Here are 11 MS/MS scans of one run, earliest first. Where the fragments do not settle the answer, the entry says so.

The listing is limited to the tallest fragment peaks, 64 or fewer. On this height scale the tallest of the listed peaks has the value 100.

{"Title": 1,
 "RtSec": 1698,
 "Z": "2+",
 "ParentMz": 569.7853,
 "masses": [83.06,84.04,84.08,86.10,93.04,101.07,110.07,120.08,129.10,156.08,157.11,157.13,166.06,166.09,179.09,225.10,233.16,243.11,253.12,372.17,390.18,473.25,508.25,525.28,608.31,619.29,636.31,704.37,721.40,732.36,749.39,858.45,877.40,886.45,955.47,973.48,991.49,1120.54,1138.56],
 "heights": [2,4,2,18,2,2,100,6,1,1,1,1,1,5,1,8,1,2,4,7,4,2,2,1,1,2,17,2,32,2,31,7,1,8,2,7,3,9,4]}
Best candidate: RYSTQIHSF - secure, 99%
Annotation:
ion	m/z
immonium Q-NH3	84.04
immonium L/I	86.10
immonium Q	101.07
immonium H	110.07
immonium F	120.08
y1+	166.09
internal HS	225.10
y2+	253.12
y3-H2O+	372.17
y3+	390.18
b4+	508.25
a5+	608.31
b5-NH3+	619.29
b5+	636.31
a6+	721.40
y6+	732.36
b6+	749.39
a7+	858.45
b7+	886.45
b8-H2O+	955.47
b8+	973.48
precursor+	1138.56

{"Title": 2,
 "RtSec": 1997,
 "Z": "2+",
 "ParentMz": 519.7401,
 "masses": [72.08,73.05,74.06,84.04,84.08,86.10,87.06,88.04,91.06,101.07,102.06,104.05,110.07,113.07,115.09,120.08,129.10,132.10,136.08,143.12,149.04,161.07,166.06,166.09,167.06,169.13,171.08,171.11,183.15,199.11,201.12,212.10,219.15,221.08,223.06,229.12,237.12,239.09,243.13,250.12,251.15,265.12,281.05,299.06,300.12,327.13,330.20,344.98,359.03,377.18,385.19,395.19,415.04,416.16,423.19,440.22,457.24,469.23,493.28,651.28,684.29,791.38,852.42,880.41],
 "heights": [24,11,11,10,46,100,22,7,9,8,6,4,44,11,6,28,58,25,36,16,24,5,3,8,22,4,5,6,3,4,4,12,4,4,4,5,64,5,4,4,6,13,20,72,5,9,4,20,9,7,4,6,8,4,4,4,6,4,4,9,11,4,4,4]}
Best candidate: TYSTEPNNL - probable, 90%
Annotation:
ion	m/z
a1+	74.06
immonium E-H2O	84.04
immonium L/I	86.10
immonium N	87.06
immonium E	102.06
y1+	132.10
immonium Y	136.08
y2-NH3+	229.12
a2+	237.12
b2+	265.12
y4-NH3+	440.22
y4+	457.24

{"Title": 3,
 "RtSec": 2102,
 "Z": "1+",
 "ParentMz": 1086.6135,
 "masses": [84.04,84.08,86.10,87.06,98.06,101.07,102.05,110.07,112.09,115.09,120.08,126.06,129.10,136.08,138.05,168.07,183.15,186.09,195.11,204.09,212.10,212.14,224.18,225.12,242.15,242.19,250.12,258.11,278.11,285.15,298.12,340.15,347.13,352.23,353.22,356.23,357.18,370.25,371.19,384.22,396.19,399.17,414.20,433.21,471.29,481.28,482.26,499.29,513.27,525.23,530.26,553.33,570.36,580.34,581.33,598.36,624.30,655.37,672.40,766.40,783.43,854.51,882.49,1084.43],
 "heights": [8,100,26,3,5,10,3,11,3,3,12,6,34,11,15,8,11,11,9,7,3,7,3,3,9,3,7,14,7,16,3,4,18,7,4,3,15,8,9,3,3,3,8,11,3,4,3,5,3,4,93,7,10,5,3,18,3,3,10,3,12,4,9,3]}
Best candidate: KLQEVGQVSV - probable, 90%
Annotation:
ion	m/z
immonium E-H2O	84.04
immonium K-NH3	84.08
immonium L/I	86.10
immonium Q	101.07
immonium E	102.05
b2+	242.19
b3+	370.25
a4+	471.29
b4+	499.29
a5+	570.36
b5-H2O+	580.34
b5-NH3+	581.33
b5+	598.36
b6+	655.37
b7-NH3+	766.40
b7+	783.43
a8+	854.51
b8+	882.49

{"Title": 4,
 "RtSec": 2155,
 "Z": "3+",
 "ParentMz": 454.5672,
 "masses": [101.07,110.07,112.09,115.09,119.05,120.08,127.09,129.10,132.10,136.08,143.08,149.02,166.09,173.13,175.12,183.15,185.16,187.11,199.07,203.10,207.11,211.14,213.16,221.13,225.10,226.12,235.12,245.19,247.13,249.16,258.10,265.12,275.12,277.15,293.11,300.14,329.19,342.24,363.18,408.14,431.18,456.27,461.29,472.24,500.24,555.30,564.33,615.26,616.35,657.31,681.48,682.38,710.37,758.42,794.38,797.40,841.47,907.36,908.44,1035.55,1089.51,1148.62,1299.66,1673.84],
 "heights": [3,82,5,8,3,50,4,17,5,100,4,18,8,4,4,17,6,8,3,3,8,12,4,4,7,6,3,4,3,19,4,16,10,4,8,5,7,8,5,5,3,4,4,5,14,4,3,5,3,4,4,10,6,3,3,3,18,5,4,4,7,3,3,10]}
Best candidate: IYEDPQHHPLL - secure, 99%
Annotation:
ion	m/z
immonium Q	101.07
immonium H	110.07
y1+	132.10
immonium Y	136.08
y2+	245.19
a2+	249.16
b2+	277.15
y3+	342.24
internal PQH	363.18
internal YED	408.14
y4-H2O+	461.29
internal PQHH	500.24
y5+	616.35
internal PQHHPL	710.37
y7+	841.47

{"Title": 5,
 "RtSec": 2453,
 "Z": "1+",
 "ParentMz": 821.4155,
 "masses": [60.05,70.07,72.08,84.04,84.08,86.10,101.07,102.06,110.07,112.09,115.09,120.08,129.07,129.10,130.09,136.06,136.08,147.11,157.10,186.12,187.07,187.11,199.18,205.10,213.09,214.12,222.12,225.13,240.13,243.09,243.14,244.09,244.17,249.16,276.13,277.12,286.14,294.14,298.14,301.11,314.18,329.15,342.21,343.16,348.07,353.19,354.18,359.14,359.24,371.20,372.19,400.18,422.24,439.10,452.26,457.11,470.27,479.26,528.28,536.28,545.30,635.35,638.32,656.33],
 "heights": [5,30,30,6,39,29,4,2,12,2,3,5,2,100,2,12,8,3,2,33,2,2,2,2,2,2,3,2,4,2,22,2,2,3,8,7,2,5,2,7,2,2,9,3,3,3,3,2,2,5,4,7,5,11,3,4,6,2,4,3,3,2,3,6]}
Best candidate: ADVGGKQF - secure, 99%
Annotation:
ion	m/z
immonium V	72.08
immonium Q-NH3	84.04
immonium K-NH3	84.08
immonium Q	101.07
immonium F	120.08
b2+	187.07
y2-H2O+	276.13
b3+	286.14
y2+	294.14
b4+	343.16
a5+	372.19
b5+	400.18
y3+	422.24
y4+	479.26
b6+	528.28
y5+	536.28
y6+	635.35
b7-H2O+	638.32
b7+	656.33

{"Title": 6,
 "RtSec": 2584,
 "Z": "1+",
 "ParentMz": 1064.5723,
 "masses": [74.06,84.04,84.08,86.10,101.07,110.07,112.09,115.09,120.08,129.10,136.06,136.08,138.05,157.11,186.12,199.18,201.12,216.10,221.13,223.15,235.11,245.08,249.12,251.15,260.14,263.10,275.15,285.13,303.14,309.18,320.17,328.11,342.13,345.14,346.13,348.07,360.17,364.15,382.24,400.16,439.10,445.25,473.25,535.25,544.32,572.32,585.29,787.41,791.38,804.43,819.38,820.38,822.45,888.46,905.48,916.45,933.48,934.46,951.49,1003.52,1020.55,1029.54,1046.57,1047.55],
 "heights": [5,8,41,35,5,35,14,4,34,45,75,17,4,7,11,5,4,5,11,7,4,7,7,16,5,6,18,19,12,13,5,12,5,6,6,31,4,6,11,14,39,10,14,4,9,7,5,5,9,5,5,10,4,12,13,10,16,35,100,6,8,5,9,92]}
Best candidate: RYGLVTNEI - probable, 90%
Annotation:
ion	m/z
immonium T	74.06
immonium E-H2O	84.04
immonium L/I	86.10
immonium R-NH3	112.09
immonium Y	136.08
b2+	320.17
internal TNE	345.14
b4-NH3+	473.25
b5-NH3+	572.32
b7-NH3+	787.41
b7+	804.43
a8+	905.48
b8-NH3+	916.45
b8+	933.48
precursor-H2O+	1046.57
precursor-NH3+	1047.55

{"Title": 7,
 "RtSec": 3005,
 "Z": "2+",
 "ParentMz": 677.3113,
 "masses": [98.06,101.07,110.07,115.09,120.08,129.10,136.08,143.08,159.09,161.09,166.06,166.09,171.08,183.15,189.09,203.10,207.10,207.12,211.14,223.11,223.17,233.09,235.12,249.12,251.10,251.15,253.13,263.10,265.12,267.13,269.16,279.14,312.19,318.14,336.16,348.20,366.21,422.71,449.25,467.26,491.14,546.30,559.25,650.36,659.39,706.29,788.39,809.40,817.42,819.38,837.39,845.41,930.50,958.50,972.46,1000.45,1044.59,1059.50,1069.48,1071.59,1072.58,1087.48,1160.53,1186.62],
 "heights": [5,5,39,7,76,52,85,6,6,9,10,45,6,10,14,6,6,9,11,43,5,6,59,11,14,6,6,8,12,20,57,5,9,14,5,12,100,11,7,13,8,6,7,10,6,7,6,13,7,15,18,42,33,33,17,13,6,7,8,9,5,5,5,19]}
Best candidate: EYMRSGLYSTF - probable, 90%
Annotation:
ion	m/z
immonium F	120.08
immonium Y	136.08
y1+	166.09
y2-H2O+	249.12
a2+	265.12
y2+	267.13
b6-H2O+	706.29
a7+	809.40
b7-H2O+	819.38
b7+	837.39
a8+	972.46
b8+	1000.45
a9+	1059.50
b9-H2O+	1069.48
b9+	1087.48

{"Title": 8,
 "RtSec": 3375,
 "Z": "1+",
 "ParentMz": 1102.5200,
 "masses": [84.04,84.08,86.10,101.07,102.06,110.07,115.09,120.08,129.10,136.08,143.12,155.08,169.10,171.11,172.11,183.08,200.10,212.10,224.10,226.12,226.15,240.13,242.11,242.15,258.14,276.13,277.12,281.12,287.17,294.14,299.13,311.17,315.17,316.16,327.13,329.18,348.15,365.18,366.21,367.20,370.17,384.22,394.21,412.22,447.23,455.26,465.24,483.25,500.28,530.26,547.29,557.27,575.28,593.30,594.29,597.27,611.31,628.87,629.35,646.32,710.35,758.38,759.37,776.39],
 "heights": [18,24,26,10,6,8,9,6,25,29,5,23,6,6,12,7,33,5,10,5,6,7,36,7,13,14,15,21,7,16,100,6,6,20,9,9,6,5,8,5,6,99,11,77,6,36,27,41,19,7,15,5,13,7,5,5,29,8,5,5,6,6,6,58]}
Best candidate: YYPGSGIAQF - probable, 90%
Annotation:
ion	m/z
immonium Q-NH3	84.04
immonium L/I	86.10
immonium Q	101.07
immonium F	120.08
immonium Y	136.08
internal PGS-H2O	224.10
internal SGI-H2O	240.13
internal PGS	242.11
internal GIA	242.15
internal SGI	258.14
y2-H2O+	276.13
y2+	294.14
a2+	299.13
internal GSGI	315.17
b2+	327.13
internal SGIA	329.18
y3+	365.18
internal PGSGI	412.22
internal PGSGIA	483.25
y8-H2O+	758.38
y8-NH3+	759.37
y8+	776.39

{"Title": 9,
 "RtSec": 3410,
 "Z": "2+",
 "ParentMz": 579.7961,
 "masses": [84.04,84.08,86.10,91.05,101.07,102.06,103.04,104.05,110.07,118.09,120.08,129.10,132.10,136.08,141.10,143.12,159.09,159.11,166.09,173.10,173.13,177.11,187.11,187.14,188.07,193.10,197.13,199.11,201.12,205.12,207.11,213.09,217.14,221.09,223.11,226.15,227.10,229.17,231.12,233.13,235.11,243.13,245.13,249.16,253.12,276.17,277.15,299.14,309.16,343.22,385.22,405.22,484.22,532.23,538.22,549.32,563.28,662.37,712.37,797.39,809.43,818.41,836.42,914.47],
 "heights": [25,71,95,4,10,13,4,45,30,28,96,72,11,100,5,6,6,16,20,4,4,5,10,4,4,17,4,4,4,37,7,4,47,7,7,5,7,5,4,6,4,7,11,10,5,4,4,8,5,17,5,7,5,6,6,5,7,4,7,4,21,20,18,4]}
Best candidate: MLFKETGFSV - favoured, 75%
Annotation:
ion	m/z
immonium E-H2O	84.04
immonium K-NH3	84.08
immonium L/I	86.10
immonium E	102.06
immonium M	104.05
y1+	118.09
immonium F	120.08
y2-H2O+	187.11
y2+	205.12
a2+	217.14
b2+	245.13
internal FKE	405.22
y8+	914.47

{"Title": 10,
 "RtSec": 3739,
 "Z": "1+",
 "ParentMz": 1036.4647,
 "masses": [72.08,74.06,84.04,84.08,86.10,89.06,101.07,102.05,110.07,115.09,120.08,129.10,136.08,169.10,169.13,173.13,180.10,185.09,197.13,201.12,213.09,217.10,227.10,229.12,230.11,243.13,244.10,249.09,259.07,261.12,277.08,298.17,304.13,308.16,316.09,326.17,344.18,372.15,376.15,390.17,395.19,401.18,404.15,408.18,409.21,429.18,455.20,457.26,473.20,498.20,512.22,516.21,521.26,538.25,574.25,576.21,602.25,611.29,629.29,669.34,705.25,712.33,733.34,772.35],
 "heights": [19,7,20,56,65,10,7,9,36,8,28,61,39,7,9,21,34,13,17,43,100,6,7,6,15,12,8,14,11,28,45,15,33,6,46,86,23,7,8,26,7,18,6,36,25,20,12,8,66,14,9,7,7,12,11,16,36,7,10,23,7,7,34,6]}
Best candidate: SLCPDLM(ox)EI - secure, 99%
Annotation:
ion	m/z
immonium E-H2O	84.04
immonium L/I	86.10
immonium E	102.05
a2+	173.13
b2+	201.12
y2-H2O+	243.13
b3+	304.13
internal CPD	316.09
internal PDL	326.17
y3-CH4SO+	344.18
internal DLM(ox)	376.15
y3-H2O+	390.17
b4+	401.18
y3+	408.18
internal LCPD	429.18
y4-CH4SO+	457.26
internal PDLM(ox)	473.20
b5-H2O+	498.20
b5+	516.21
y4+	521.26
internal PDLM(ox)E	602.25
b6-H2O+	611.29
b6+	629.29
y6-CH4SO+	669.34
b7-CH4SO+	712.33
y6+	733.34
y7-CH4SO+	772.35

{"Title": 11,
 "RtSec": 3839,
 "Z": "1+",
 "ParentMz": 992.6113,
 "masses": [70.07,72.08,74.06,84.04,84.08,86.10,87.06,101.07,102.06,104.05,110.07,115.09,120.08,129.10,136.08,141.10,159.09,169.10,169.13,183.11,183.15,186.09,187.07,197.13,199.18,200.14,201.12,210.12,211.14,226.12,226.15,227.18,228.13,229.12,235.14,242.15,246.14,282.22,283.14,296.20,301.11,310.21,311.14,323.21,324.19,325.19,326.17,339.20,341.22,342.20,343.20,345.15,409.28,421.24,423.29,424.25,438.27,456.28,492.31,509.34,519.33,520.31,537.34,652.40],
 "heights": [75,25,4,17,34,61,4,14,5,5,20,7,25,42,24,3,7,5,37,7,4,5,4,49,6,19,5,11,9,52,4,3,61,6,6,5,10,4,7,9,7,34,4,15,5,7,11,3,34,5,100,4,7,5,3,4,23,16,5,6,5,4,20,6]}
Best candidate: QVIPVLPQV - secure, 98%
Annotation:
ion	m/z
immonium P	70.07
immonium V	72.08
immonium Q-NH3	84.04
immonium L/I	86.10
a1+	101.07
internal PV-CO	169.13
internal IP-CO	183.15
internal PV	197.13
a2+	200.14
internal IP	211.14
internal PQ	226.12
b2+	228.13
y2+	246.14
internal VIP	310.21
y3-H2O+	325.19
internal LPQ	339.20
b3+	341.22
y3+	343.20
internal VIPV	409.28
b4-NH3+	421.24
internal IPVL	423.29
b4+	438.27
y4+	456.28
a5+	509.34
b5-H2O+	519.33
b5-NH3+	520.31
b5+	537.34
y6+	652.40

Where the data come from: Sampled organism(s): Homo sapiens. HLA class I complexes immunoprecipitated from cells with W6/32 antibody; bound peptides eluted and analysed by LC-MS/MS on a Q Exactive. Protease: none. The mass spectrometer used for acquisition was Q Exactive.